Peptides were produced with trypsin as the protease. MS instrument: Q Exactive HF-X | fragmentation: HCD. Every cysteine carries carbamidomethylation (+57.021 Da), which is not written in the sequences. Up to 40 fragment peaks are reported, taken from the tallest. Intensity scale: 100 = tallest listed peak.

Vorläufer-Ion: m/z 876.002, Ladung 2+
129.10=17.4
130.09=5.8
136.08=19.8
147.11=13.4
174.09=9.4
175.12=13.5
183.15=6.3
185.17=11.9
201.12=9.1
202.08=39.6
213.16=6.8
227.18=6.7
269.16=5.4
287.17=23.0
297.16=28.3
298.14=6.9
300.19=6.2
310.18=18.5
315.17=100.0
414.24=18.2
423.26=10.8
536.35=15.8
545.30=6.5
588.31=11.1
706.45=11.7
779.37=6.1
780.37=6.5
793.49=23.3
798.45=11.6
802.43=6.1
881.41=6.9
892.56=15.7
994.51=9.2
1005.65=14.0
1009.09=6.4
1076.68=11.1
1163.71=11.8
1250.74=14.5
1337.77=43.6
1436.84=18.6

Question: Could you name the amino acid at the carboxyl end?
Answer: Lysine, i.e. K.

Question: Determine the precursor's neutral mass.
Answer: Take the m/z, subtract 1.00728, multiply what remains by 2, and you get 1749.989 Da.

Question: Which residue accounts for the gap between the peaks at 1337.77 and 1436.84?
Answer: The gap is 99.07, which matches valine (V), residue mass 99.07.

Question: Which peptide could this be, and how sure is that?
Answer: NSLVSSSALVSGILLYK (prob. 0.99)

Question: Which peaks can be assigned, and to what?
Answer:
- y1-H2O, 129.10
- y1-NH3, 130.09
- Imm-Y, 136.08
- y1, 147.11
- a2, 174.09
- int(LV-CO), 185.17
- int(SL), 201.12
- b2, 202.08
- int(LV), 213.16
- int(IL), 227.18
- a3, 287.17
- b3-H2O, 297.16
- b3-NH3, 298.14
- int(SLV), 300.19
- y2, 310.18
- b3, 315.17
- b4, 414.24
- y3, 423.26
- y4, 536.35
- y6, 706.45
- y7, 793.49
- y8, 892.56
- y9, 1005.65
- y10, 1076.68
- y11, 1163.71
- y12, 1250.74
- y13, 1337.77
- y14, 1436.84

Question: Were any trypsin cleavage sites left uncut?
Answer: There are none.

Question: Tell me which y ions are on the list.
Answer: y1, y2, y3, y4, y6, y7, y8, y9, y10, y11, y12, y13 and y14.